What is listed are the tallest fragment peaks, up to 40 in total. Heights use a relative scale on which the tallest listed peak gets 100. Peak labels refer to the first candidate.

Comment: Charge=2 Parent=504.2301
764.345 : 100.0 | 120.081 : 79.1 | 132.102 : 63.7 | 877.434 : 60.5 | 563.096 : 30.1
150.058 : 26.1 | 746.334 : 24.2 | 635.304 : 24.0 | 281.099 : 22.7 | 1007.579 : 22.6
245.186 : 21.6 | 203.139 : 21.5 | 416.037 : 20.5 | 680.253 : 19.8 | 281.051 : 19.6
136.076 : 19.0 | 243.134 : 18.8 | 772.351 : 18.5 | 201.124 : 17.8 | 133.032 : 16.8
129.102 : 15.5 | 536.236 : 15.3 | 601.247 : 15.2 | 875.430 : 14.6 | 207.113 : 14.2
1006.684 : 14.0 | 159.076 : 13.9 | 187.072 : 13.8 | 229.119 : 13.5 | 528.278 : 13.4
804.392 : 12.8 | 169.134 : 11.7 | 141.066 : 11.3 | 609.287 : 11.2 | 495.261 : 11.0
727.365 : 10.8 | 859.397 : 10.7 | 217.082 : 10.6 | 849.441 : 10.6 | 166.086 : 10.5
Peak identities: 150.058: y1, 281.099: y2, 187.072: b2, 727.365: b7, 159.076: a2
ID: GEVEQIAMM (highly likely, 90%)
Intensity explained: 10%; Bond coverage: 3 of 8; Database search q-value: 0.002; From protein: Structural maintenance of chromosomes protein 4 (SMC4, Q9NTJ3); Protein's organism: Homo sapiens; Observed mass: 1006.446 Da

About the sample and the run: Species sampled: Homo sapiens. HLA class I immunopeptidomics of primary colorectal tumours was combined with matched RNA-seq. The aim was to find tumour-associated and aberrantly expressed tumour-specific antigens, and to test whether microsatellite-stable tumours are antigen poor compared with microsatellite-unstable ones. Each tumour gave one immunoprecipitation, injected twice. Sample details: material: primary tumor tissue (large intestine); clinical group: colorectal adenocarcinoma; extract: HLA class I peptides (W6/32 immunoprecipitation). The peptides were analyzed without enzymatic digestion. Instrument for these spectra: Orbitrap Ascend.